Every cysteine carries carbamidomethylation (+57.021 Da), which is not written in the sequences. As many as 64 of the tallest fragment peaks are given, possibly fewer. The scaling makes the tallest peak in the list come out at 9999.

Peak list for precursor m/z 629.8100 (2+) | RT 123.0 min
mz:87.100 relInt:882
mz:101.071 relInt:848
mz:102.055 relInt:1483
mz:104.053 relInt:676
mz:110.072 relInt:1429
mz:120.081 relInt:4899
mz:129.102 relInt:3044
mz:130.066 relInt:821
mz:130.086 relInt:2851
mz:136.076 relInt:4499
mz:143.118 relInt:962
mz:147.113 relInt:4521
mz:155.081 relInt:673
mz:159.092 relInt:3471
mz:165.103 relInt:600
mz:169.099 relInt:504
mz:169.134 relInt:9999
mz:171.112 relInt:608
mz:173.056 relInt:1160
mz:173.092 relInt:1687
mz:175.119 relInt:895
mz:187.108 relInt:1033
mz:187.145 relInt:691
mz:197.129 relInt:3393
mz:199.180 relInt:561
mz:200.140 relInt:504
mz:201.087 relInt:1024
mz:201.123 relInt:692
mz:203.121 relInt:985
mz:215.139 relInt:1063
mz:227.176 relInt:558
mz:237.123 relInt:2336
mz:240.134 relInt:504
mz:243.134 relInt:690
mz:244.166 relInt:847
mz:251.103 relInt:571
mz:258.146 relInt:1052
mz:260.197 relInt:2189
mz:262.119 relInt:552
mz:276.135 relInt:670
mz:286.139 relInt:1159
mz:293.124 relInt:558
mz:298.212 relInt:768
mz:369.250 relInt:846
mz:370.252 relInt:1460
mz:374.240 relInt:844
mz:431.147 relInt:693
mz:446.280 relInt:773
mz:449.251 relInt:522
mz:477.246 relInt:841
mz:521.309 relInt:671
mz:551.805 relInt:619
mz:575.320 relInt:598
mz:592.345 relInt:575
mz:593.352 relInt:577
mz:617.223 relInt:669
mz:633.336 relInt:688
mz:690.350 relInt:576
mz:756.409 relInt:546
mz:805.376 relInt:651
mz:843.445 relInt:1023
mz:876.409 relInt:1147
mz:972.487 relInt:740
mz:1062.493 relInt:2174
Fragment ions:
169.13 → a2
147.11 → y1
159.09 → imm(W)
197.13 → b2
129.10 → y1-H2O
130.09 → y1-NH3
260.20 → y2
1062.49 → y8
102.06 → imm(E)
876.41 → y7
446.28 → y3
805.38 → y6
575.32 → y4
690.35 → y5
Proposed sequence: PVWADDEWLK, 99%
Molecular formula: C60H83N13O17
Calculated mass: 1257.6030 Da
Bonds covered: 8 of 9
Protein: Peptidyl-prolyl cis-trans isomerase E (cyn-13, Q9U2S6)
Location: 99-108
Protein's organism: Caenorhabditis elegans
Measured neutral mass: 1257.605 Da

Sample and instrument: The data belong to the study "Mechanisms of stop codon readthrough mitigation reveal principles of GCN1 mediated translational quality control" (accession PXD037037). The study's record names Caenorhabditis elegans and Homo sapiens. Protease: trypsin. Acquired on Q Exactive HF with HCD.